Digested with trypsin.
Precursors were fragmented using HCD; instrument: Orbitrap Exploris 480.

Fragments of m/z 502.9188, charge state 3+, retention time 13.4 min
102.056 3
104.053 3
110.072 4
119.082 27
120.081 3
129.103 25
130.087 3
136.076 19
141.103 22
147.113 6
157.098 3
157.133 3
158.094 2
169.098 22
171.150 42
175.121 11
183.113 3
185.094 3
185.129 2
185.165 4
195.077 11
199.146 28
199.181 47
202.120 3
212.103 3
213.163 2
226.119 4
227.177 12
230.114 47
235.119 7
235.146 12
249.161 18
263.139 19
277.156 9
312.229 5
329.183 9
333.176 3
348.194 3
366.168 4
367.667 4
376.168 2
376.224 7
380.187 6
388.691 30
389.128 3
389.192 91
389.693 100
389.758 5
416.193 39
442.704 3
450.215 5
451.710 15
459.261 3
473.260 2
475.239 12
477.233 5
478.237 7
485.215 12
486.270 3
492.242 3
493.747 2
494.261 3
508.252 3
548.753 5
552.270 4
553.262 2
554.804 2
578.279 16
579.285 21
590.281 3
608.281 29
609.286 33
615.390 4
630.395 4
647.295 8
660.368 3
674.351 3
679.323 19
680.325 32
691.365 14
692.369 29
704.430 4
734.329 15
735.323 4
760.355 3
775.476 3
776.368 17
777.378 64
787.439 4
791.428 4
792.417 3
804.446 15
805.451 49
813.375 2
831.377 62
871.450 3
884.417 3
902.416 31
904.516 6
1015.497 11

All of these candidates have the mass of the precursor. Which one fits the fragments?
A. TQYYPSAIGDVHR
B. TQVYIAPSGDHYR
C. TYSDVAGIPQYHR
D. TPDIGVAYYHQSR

Best fit: B
How many b and y ions does each candidate match? 2 for A, 14 for B, 2 for C and 1 for D.

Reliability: very strong, 99%
Identified fragments:
831.38  y7+
230.11  b2+
416.19  y7++
902.42  y8+
136.08  imm Y
734.33  y6+
451.71  y8++
475.24  y3+
175.12  y1+
1015.50  y9+
329.18  b3+
647.30  y5+
376.22  internal VYI
110.07  imm H
367.67  y6++
202.12  a2+
492.24  b4+
442.70  y8-H2O++
348.19  internal YIA
212.10  b2-H2O+
508.25  y9++
884.42  y8-H2O+
158.09  y1-NH3+
813.38  y7-H2O+
Probable second peptide in the scan: VVILTGSGEK, charge 2, m/z 501.80; its peaks: y1+ 147.11, b2+ 199.15, b3+ 312.23, y3+ 333.18, y5+ 477.23, y6+ 578.28, y7+ 691.37, y8+ 804.45